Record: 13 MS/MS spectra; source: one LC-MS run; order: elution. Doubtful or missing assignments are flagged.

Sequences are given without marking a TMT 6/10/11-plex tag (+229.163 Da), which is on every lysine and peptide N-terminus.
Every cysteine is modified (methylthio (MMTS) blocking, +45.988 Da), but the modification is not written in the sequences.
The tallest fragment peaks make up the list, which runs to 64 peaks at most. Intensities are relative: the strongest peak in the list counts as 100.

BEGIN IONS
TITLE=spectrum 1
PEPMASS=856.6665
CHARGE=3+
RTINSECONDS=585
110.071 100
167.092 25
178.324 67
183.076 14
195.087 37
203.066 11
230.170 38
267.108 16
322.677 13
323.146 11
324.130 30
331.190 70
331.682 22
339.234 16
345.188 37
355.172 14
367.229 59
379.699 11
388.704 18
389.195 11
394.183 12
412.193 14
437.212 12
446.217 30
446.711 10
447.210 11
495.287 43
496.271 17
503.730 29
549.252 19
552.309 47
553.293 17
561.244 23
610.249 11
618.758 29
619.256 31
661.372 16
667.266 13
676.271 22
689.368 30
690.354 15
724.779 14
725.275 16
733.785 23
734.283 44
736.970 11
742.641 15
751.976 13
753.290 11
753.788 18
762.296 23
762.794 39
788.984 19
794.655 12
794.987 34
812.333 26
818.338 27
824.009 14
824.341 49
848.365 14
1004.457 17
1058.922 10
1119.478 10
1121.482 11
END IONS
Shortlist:
* HQGHSDDDDDDGVST[+79.9663]EHGHQA, 0.55
* HQGHSDDDDDDGVS[+79.9663]TEHGHQA, 0.45
Localization is not certain.
Marked peaks, taking the likeliest candidate: 355.172 (y_3), 412.193 (y_4), 549.252 (y_5), 367.229 (b_1), 495.287 (b_2), 552.309 (b_3), 689.368 (b_4), 345.188 (b_4^2), 388.704 (b_5^2), 446.217 (b_6^2), 503.730 (b_7^2), 1121.482 (b_8), 561.244 (b_8^2), 618.758 (b_9^2), 676.271 (b_10^2), 733.785 (b_11^2), 762.296 (b_12^2), 394.183 (y_4-H2O), 848.365 (y_8-H3PO4), 1004.457 (y_10-H3PO4), 1119.478 (y_11-H3PO4), 379.699 (b_5-H2O^2), 437.212 (b_6-H2O^2), 610.249 (b_9-NH3^2), 667.266 (b_10-H2O^2), 724.779 (b_11-H2O^2), 725.275 (b_11-NH3^2), 753.290 (b_12-H2O^2), 753.788 (b_12-NH3^2), 339.234 (a_1), 661.372 (a_4), 824.009 (precursor-H3PO4^3), 167.092 (int. GH-CO), 195.087 (int. GH), 203.066 (int. SD), 267.108 (int. EH), 323.146 (int. QGH), 324.130 (int. EHG), 110.071 (immonium H), 230.170 (tag ion), 619.256 (b_9^2 isotope), 762.794 (b_12^2 isotope)

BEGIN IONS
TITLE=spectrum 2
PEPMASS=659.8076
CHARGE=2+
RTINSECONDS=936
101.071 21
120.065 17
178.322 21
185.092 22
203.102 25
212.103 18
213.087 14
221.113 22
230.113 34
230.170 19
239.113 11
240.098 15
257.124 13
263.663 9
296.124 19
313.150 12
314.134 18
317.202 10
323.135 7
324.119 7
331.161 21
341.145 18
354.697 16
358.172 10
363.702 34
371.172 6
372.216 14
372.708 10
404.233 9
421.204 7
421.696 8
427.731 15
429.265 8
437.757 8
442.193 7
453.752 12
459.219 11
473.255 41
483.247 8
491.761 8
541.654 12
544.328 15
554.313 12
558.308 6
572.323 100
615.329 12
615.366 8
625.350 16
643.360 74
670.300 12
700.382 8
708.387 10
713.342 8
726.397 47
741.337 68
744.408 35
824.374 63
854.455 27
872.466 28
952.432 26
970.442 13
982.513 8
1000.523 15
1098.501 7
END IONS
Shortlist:
* SSS[+79.9663]VATQQTT, 0.95
Elemental formula: C47[13C]4H89N13[15N]O24P; Theoretical neutral mass: 1317.6016 Da
Marked peaks: 120.065 (y_1), 221.113 (y_2), 317.202 (b_1), 404.233 (b_2), 670.300 (b_4), 741.337 (b_5), 970.442 (b_7), 1098.501 (b_8), 203.102 (y_2-H2O), 331.161 (y_3-H2O), 459.219 (y_4-H2O), 473.255 (b_3-H3PO4), 572.323 (b_4-H3PO4), 643.360 (b_5-H3PO4), 744.408 (b_6-H3PO4), 824.374 (b_6-H2O), 872.466 (b_7-H3PO4), 952.432 (b_7-H2O), 1000.523 (b_8-H3PO4), 713.342 (a_5), 212.103 (int. TQ-H2O), 230.113 (int. TQ), 257.124 (int. QQ), 358.172 (int. TQQ), 101.071 (immonium Q), 230.170 (tag ion)

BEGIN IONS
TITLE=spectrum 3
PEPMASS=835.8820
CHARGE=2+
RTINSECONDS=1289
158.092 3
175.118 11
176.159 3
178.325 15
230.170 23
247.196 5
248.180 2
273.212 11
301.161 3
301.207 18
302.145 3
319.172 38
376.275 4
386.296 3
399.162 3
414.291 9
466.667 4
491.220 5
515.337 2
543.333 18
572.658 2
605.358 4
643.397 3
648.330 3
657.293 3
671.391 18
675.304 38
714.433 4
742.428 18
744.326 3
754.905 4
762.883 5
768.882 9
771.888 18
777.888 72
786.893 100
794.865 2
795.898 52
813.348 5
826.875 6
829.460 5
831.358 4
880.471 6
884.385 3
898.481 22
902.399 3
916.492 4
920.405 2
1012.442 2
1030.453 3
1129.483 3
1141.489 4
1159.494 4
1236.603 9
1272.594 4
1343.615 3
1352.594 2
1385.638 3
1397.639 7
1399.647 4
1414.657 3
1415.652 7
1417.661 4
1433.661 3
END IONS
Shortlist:
* ALEQASSPS[+79.9663]GN[+0.9840]GSR, 0.85
* something unlisted, 0.15
Elemental formula: C61[13C]4H109N19[15N]O29P; Theoretical neutral mass: 1669.7511 Da
Marked peaks: 175.118 (y_1), 319.172 (y_3), 491.220 (y_5), 301.207 (b_1), 414.291 (b_2), 543.333 (b_3), 671.391 (b_4), 742.428 (b_5), 829.460 (b_6), 916.492 (b_7), 1352.594 (b_11), 158.092 (y_1-NH3), 301.161 (y_3-H2O), 302.145 (y_3-NH3), 657.293 (y_7-H3PO4), 744.326 (y_8-H3PO4), 831.358 (y_9-H3PO4), 902.399 (y_10-H3PO4), 1030.453 (y_11-H3PO4), 1159.494 (y_12-H3PO4), 898.481 (b_7-H2O), 273.212 (a_1), 386.296 (a_2), 515.337 (a_3), 643.397 (a_4), 714.433 (a_5), 786.893 (precursor-H3PO4^2), 826.875 (precursor-H2O^2), 230.170 (tag ion)

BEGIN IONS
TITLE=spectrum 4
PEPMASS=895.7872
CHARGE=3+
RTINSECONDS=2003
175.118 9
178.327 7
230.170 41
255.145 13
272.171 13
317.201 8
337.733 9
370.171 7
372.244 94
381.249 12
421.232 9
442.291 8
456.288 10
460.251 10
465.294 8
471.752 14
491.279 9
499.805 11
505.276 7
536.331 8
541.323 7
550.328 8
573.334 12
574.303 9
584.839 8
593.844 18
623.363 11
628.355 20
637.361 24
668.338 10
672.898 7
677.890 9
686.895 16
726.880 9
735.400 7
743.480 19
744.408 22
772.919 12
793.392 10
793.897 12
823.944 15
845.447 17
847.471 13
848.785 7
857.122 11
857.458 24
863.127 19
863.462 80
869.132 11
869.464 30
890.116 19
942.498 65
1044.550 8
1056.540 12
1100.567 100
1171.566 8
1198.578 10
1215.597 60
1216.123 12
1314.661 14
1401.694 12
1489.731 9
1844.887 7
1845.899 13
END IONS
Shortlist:
* SKSPASTSS[+79.9663]VN[+0.9840]GTPGSQLSTPR, 0.85
* something unlisted, 0.15
Elemental formula: C103[13C]8H188N29[15N]2O43P; Theoretical neutral mass: 2684.3424 Da
Marked peaks: 175.118 (y_1), 272.171 (y_2), 460.251 (y_4), 573.334 (y_5), 845.447 (y_8), 942.498 (y_9), 471.752 (y_9^2), 1100.567 (y_11), 1215.597 (y_12), 1314.661 (y_13), 317.201 (b_1), 337.733 (b_2^2), 381.249 (b_3^2), 465.294 (b_5^2), 793.392 (b_11^2), 255.145 (y_2-NH3), 1198.578 (y_12-NH3), 743.480 (b_3-H2O), 372.244 (b_3-H2O^2), 456.288 (b_5-H2O^2), 499.805 (b_6-H2O^2), 550.328 (b_7-H2O^2), 593.844 (b_8-H2O^2), 637.361 (b_9-H3PO4^2), 686.895 (b_10-H3PO4^2), 726.880 (b_10-H2O^2), 744.408 (b_11-H3PO4^2), 772.919 (b_12-H3PO4^2), 863.127 (precursor-H3PO4^3), 890.116 (precursor-NH3^3), 370.171 (int. PGSQ), 230.170 (tag ion), 793.897 (b_11^2 isotope)

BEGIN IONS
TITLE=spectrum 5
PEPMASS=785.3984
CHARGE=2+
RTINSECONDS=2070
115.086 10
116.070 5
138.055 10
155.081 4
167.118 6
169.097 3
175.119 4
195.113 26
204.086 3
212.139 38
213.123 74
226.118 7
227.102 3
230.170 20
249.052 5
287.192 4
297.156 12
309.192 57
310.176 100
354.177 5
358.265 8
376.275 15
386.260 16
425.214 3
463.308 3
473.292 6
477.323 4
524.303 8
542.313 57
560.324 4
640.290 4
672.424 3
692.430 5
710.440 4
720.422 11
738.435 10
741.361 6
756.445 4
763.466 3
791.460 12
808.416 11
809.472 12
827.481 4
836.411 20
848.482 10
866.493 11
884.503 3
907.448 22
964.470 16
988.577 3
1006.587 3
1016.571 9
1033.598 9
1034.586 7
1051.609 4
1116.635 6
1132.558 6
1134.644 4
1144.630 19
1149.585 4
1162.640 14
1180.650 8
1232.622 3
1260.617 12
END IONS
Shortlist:
* GVSS[+79.9663]PVAGPAQPPP, 0.99
Elemental formula: C64[13C]4H110N16[15N]O23P; Theoretical neutral mass: 1568.7803 Da
Marked peaks: 116.070 (y_1), 213.123 (y_2), 310.176 (y_3), 287.192 (b_1), 386.260 (b_2), 473.292 (b_3), 640.290 (b_4), 836.411 (b_6), 907.448 (b_7), 964.470 (b_8), 1132.558 (b_10), 1260.617 (b_11), 195.113 (y_2-H2O), 542.313 (b_4-H3PO4), 738.435 (b_6-H3PO4), 809.472 (b_7-H3PO4), 866.493 (b_8-H3PO4), 1034.586 (b_10-H3PO4), 1162.640 (b_11-H3PO4), 358.265 (a_2), 808.416 (a_6), 1232.622 (a_11), 155.081 (int. GP), 169.097 (int. PA), 226.118 (int. QP), 297.156 (int. PAQ), 354.177 (int. GPAQ), 230.170 (tag ion)

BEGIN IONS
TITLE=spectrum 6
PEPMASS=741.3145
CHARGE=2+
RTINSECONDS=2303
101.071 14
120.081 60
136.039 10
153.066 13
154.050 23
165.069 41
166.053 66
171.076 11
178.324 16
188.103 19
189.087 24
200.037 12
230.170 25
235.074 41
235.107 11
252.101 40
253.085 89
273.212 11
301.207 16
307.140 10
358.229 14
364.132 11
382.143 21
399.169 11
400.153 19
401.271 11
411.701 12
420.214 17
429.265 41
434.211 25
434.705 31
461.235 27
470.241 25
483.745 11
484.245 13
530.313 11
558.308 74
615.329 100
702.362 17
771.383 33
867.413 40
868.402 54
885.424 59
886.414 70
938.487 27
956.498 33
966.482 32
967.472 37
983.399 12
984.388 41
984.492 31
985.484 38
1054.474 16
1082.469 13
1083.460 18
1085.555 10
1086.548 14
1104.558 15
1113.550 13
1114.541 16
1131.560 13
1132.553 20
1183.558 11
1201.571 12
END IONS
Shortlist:
* AGAEGSS[+79.9663]NVFSM[+15.9949], 0.95
Elemental formula: C55[13C]4H94N14[15N]O25PS; Theoretical neutral mass: 1480.6108 Da
Marked peaks: 166.053 (y_1), 253.085 (y_2), 400.153 (y_3), 301.207 (b_1), 358.229 (b_2), 429.265 (b_3), 558.308 (b_4), 615.329 (b_5), 702.362 (b_6), 983.399 (b_8), 1082.469 (b_9), 189.087 (y_2-CH4SO), 235.074 (y_2-H2O), 382.143 (y_3-H2O), 771.383 (b_7-H3PO4), 885.424 (b_8-H3PO4), 984.492 (b_9-H3PO4), 1131.560 (b_10-H3PO4), 273.212 (a_1), 401.271 (a_3), 530.313 (a_4), 1054.474 (a_9), 235.107 (int. FS), 120.081 (immonium F), 230.170 (tag ion)

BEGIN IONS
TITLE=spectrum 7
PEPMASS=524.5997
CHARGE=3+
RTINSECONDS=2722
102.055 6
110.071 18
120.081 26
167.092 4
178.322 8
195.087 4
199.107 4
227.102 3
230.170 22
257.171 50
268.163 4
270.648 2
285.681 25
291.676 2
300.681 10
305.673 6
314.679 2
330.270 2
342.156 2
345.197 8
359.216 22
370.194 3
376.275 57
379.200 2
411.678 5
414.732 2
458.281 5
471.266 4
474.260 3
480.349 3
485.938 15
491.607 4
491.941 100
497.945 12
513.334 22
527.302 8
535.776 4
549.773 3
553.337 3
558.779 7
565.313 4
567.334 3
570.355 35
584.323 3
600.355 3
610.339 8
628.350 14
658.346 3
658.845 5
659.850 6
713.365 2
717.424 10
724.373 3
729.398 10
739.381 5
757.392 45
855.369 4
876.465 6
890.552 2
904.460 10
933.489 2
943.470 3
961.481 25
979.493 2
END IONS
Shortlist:
* DIS[+79.9663]TEFGHK, 0.98
Elemental formula: C61[13C]8H109N14[15N]2O23P; Theoretical neutral mass: 1570.7798 Da
Marked peaks: 376.275 (y_1), 513.334 (y_2), 257.171 (y_2^2), 570.355 (y_3), 285.681 (y_3^2), 717.424 (y_4), 359.216 (y_4^2), 474.260 (y_6^2), 345.197 (b_1), 458.281 (b_2), 855.369 (b_5), 414.732 (y_5-H2O^2), 565.313 (y_8-H3PO4^2), 527.302 (b_3-H3PO4), 628.350 (b_4-H3PO4), 757.392 (b_5-H3PO4), 904.460 (b_6-H3PO4), 961.481 (b_7-H3PO4), 549.773 (b_8-H3PO4^2), 491.941 (precursor-H3PO4^3), 167.092 (int. GH-CO), 195.087 (int. GH), 342.156 (int. FGH), 102.055 (immonium E), 110.071 (immonium H), 120.081 (immonium F), 230.170 (tag ion)

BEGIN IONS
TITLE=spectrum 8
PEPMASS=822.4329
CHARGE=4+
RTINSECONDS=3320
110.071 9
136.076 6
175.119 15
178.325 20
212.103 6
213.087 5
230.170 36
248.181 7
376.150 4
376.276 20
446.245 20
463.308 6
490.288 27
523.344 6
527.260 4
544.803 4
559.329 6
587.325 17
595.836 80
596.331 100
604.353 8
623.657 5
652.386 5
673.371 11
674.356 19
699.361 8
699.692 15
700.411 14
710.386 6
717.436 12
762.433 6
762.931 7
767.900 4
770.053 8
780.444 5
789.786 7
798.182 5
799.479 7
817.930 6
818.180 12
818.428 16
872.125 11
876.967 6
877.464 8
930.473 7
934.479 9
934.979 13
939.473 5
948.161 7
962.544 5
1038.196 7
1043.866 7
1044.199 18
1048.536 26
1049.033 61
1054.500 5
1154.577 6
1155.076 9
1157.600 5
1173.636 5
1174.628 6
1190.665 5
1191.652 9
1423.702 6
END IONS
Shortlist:
* TDLNHENLKGGDDLDPN[+0.9840]YVLSSRVR, 0.95
Elemental formula: C135[13C]8H230N38[15N]2O48; Theoretical neutral mass: 3285.6995 Da
Marked peaks: 175.119 (y_1), 604.353 (y_5), 717.436 (y_6), 490.288 (y_8^2), 1191.652 (y_10), 596.331 (y_10^2), 710.386 (y_12^2), 767.900 (y_13^2), 1174.628 (y_19^2), 872.125 (y_21^3), 446.245 (b_2), 559.329 (b_3), 673.371 (b_4), 939.473 (b_6), 527.260 (b_7^2), 762.433 (b_9^2), 876.967 (b_12^2), 934.479 (b_13^2), 1048.536 (b_15^2), 699.361 (b_15^3), 1154.577 (b_17^2), 770.053 (b_17^3), 1038.196 (b_24^3), 587.325 (y_5-NH3), 700.411 (y_6-NH3), 799.479 (y_7-NH3), 962.544 (y_8-NH3), 1173.636 (y_10-H2O), 817.930 (precursor-H2O^4), 818.180 (precursor-NH3^4), 213.087 (int. DP), 376.150 (int. PN[+0.9840]Y), 110.071 (immonium H), 136.076 (immonium Y), 230.170 (tag ion), 699.692 (b_15^3 isotope), 762.931 (b_9^2 isotope), 818.428 (precursor-NH3^4 isotope), 877.464 (b_12^2 isotope), 934.979 (b_13^2 isotope), 1049.033 (b_15^2 isotope), 1155.076 (b_17^2 isotope)

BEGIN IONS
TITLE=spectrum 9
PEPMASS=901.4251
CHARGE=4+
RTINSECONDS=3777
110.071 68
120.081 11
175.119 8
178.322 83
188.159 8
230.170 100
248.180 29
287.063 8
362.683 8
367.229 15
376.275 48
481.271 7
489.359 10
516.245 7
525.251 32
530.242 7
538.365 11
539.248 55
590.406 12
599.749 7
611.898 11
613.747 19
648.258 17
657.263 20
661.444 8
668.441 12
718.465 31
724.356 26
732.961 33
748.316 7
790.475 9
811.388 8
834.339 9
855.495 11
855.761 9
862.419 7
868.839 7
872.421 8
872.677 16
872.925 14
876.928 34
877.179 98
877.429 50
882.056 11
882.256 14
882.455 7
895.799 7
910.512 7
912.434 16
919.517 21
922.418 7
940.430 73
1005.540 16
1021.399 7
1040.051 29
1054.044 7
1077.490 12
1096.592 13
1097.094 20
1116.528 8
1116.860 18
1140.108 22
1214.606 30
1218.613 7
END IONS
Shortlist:
* HNQDSQ[+0.9840]HCS[+79.9663]LSGDEEDELFKGATLK, 0.90
Elemental formula: C140[13C]12H240N36[15N]3O55PS2; Theoretical neutral mass: 3601.6675 Da
Marked peaks: 376.275 (y_1), 489.359 (y_2), 590.406 (y_3), 661.444 (y_4), 718.465 (y_5), 538.365 (y_6^2), 611.898 (y_7^2), 668.441 (y_8^2), 732.961 (y_9^2), 790.475 (y_10^2), 919.517 (y_12^2), 1005.540 (y_14^2), 367.229 (b_1), 481.271 (b_2), 724.356 (b_4), 362.683 (b_4^2), 811.388 (b_5), 940.430 (b_6), 1077.490 (b_7), 539.248 (b_7^2), 613.747 (b_8^2), 910.512 (y_12-H2O^2), 1040.051 (y_15-H2O^2), 1096.592 (y_16-H2O^2), 1097.094 (y_16-NH3^2), 1140.108 (y_17-H3PO4^2), 1214.606 (y_18-H3PO4^2), 922.418 (b_6-H2O), 530.242 (b_7-H2O^2), 648.258 (b_9-H3PO4^2), 748.316 (b_11-H3PO4^2), 834.339 (b_13-H3PO4^2), 912.434 (a_6), 876.928 (precursor-H3PO4^4), 287.063 (int. HC), 110.071 (immonium H), 120.081 (immonium F), 230.170 (tag ion), 877.179 (precursor-H3PO4^4 isotope), 877.429 (precursor-H3PO4^4 2nd isotope)

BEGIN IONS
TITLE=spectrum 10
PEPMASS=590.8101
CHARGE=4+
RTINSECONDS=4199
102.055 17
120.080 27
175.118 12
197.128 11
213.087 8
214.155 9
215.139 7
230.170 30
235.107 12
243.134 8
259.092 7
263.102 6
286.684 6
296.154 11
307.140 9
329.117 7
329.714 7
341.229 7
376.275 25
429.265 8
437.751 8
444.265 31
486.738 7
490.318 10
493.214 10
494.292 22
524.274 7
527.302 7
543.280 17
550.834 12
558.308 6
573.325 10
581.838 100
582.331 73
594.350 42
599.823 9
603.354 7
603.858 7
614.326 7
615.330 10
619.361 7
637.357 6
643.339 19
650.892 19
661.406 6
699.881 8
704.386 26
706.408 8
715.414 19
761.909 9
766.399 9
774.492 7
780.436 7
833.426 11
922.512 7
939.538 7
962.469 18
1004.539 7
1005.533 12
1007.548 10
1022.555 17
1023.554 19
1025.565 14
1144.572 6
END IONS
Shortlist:
* DVM[+15.9949]LEELS[+79.9663]LLTN[+0.9840]RGSK, 0.75
* something unlisted, 0.25
Marked peaks: 376.275 (y_1), 643.339 (y_9^2), 699.881 (y_10^2), 444.265 (b_2), 704.386 (b_4), 833.426 (b_5), 962.469 (b_6), 329.714 (y_4-H2O^2), 437.751 (y_6-H2O^2), 494.292 (y_7-H2O^2), 550.834 (y_8-H2O^2), 594.350 (y_9-H3PO4^2), 650.892 (y_10-H3PO4^2), 715.414 (y_11-H3PO4^2), 527.302 (b_3-CH4SO), 1144.572 (b_8-H3PO4), 102.055 (immonium E), 230.170 (tag ion)

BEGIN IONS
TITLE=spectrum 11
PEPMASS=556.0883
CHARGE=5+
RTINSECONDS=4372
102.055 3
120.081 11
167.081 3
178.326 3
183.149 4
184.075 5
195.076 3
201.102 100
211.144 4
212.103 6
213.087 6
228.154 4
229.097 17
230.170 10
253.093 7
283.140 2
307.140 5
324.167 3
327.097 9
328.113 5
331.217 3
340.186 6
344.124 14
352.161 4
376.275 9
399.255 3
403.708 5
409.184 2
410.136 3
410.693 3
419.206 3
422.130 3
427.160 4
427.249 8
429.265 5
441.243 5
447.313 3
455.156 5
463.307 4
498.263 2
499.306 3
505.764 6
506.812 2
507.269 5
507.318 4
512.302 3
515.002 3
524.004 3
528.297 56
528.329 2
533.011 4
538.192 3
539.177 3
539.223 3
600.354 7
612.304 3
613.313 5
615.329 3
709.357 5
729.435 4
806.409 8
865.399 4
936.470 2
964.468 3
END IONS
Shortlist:
* TPATPS[+79.9663]PEGVTAVPLEIPPCSK at M+1, 0.60
* TPATPSPEGVT[+79.9663]AVPLEIPPCSK at M+1, 0.30
Localization is not certain.
Marked peaks, taking the likeliest candidate: 376.275 (y_1), 463.307 (y_2), 612.304 (y_3), 709.357 (y_4), 806.409 (y_5), 403.708 (y_5^2), 331.217 (b_1), 499.306 (b_3), 600.354 (b_4), 102.055 (immonium E), 230.170 (tag ion), 613.313 (y_3 isotope)

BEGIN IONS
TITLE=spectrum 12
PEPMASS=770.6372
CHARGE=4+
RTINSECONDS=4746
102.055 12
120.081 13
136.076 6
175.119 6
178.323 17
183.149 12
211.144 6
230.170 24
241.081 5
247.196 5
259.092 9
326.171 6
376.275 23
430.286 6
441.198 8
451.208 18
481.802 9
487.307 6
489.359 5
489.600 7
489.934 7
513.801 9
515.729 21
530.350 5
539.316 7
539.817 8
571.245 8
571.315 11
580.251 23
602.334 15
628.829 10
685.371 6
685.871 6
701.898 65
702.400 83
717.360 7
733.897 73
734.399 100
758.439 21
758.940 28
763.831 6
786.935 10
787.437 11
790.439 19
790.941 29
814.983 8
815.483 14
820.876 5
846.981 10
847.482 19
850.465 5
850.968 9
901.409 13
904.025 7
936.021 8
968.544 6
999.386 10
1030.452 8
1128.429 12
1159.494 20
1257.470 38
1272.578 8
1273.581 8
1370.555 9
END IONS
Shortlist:
* SLGDMS[+79.9663]DEELLLPIDDYLAM[+15.9949]KR at M+1, 0.99
Elemental formula: C125[13C]8H219N28[15N]2O46PS2; Theoretical neutral mass: 3077.5108 Da
Marked peaks: 175.119 (y_1), 513.801 (y_6^2), 571.315 (y_7^2), 628.829 (y_8^2), 685.371 (y_9^2), 733.897 (y_10^2), 489.600 (y_10^3), 790.439 (y_11^2), 846.981 (y_12^2), 430.286 (b_2), 487.307 (b_3), 602.334 (b_4), 481.802 (y_6-CH4SO^2), 539.316 (y_7-CH4SO^2), 701.898 (y_10-CH4SO^2), 758.439 (y_11-CH4SO^2), 814.983 (y_12-CH4SO^2), 102.055 (immonium E), 136.076 (immonium Y), 230.170 (tag ion), 489.934 (y_10^3 isotope), 539.817 (y_7-CH4SO^2 isotope), 685.871 (y_9^2 isotope), 702.400 (y_10-CH4SO^2 isotope), 734.399 (y_10^2 isotope), 758.940 (y_11-CH4SO^2 isotope), 790.941 (y_11^2 isotope), 815.483 (y_12-CH4SO^2 isotope), 847.482 (y_12^2 isotope)

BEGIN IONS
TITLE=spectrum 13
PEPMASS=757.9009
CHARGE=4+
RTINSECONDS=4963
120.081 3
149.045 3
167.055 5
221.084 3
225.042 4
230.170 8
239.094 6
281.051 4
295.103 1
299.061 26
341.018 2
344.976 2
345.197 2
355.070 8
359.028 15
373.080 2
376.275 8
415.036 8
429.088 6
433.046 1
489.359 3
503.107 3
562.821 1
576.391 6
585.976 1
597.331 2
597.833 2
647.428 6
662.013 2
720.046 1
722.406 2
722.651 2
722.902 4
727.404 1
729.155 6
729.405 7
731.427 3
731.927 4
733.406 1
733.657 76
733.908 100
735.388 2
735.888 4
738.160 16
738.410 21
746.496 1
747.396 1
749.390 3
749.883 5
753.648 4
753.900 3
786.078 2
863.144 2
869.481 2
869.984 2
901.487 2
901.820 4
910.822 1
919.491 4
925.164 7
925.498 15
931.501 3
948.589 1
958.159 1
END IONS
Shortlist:
* N[+0.9840]S[+79.9663]STFKSFEERVETTVASLK, 0.90
Elemental formula: C122[13C]12H218N28[15N]3O45P; Theoretical neutral mass: 3027.5774 Da
Marked peaks: 376.275 (y_1), 489.359 (y_2), 576.391 (y_3), 647.428 (y_4), 746.496 (y_5), 948.589 (y_7), 731.427 (y_11^2), 869.481 (y_13^2), 345.197 (b_1), 597.331 (b_7-H3PO4^2), 735.388 (b_9-H3PO4^2), 733.406 (precursor-H3PO4^4), 753.648 (precursor-NH3^4), 120.081 (immonium F), 230.170 (tag ion), 597.833 (b_7-H3PO4^2 isotope), 731.927 (y_11^2 isotope), 753.900 (precursor-NH3^4 isotope), 869.984 (y_13^2 isotope)

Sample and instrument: The sample analysed here came from Mus musculus. Sample conditions: strain: C57BL/6J; material: quadriceps muscle; extract: TiO2 phosphopeptide enrichment (acetyl-lysine flow-through); sex: female; mixed groups: young, aged, aged + Corylin, pooled reference. Digestion protease: trypsin. Acquired on Orbitrap Fusion Lumos.